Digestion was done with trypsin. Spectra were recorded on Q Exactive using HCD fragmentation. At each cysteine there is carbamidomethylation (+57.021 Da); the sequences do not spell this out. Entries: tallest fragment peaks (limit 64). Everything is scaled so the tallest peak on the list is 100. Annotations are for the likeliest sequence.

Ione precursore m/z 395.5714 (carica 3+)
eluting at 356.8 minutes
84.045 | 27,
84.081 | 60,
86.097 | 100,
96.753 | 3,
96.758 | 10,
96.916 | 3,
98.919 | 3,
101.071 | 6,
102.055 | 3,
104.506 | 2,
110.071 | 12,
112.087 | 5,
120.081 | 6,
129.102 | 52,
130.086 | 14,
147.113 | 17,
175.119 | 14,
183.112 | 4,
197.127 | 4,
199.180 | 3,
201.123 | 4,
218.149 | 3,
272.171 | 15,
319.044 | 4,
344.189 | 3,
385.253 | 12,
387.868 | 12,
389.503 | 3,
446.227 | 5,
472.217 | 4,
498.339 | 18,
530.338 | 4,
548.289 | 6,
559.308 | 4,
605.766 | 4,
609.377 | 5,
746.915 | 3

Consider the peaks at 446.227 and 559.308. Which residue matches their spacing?
The gap amounts to 113.081; the matching residue is leucine or isoleucine (L/I) at residue mass 113.084.

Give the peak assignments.
175.119: y(1) +R
272.171: y(2) +P
385.253: y(3) +L
498.339: y(4) +I
446.227: b(4)
559.308: b(5) +I
344.189: b(6)++ +Q
609.377: y(5)-NH3
84.045: immonium E-H2O
84.081: immonium K-NH3
86.097: immonium L/I
101.071: immonium Q
102.055: immonium E
112.087: immonium R-NH3

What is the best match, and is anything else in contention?
TKSEIQILPR
Estimated confidence: 0.99

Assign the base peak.
The ion at m/z 86.097 is immonium L/I, corresponding to the immonium ion of leucine or isoleucine.